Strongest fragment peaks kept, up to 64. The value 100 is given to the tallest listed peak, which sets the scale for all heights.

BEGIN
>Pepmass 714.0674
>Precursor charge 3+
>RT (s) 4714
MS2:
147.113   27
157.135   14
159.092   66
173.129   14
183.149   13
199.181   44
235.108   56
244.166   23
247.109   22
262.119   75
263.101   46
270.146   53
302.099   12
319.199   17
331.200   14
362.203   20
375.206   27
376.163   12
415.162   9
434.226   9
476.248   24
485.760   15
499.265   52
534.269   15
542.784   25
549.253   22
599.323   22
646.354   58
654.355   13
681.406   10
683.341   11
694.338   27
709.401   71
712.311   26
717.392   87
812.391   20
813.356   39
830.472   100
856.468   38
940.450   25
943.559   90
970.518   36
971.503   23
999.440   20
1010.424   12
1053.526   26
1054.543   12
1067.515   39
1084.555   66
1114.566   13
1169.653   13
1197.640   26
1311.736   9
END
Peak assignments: 830.472 [y8]; 943.559 [y9]; 717.392 [y7]; 262.119 [FN internal]; 709.401 [b6]; 1084.555 [b9]; 646.354 [y6]; 499.265 [b4]; 856.468 [b7]; 970.518 [b8]; 147.113 [y1]; 375.206 [LFN internal]; 1197.640 [b10]; 542.784 [b9(2+)]; 476.248 [y4]; 599.323 [b10(2+)]; 362.203 [y3]; 534.269 [b9-NH3(2+)]; 485.760 [b8(2+)]; 1169.653 [a10]; 376.163 [FNN internal]; 681.406 [a6]
Sequence: NRIDPLFNNIIIAGINSQK (99%)
Calculated monoisotopic mass: 2139.1800 Da
Bond coverage: 12 of 18
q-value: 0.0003
Source protein: Proteasome subunit beta (PF3D7_0803800, Q7K6A9)
Protein positions: 104-122
Measured neutral mass: 2139.180 Da
Order taken from the database: N1-D4, P5-L6, G14-I15, S17-Q18

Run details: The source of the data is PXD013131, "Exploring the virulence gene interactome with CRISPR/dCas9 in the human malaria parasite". Sample species: Plasmodium falciparum 3D7. The sample: strain: 3D7. Proteolysis was carried out with trypsin. Recorded with HCD fragmentation (instrument: Q Exactive HF-X).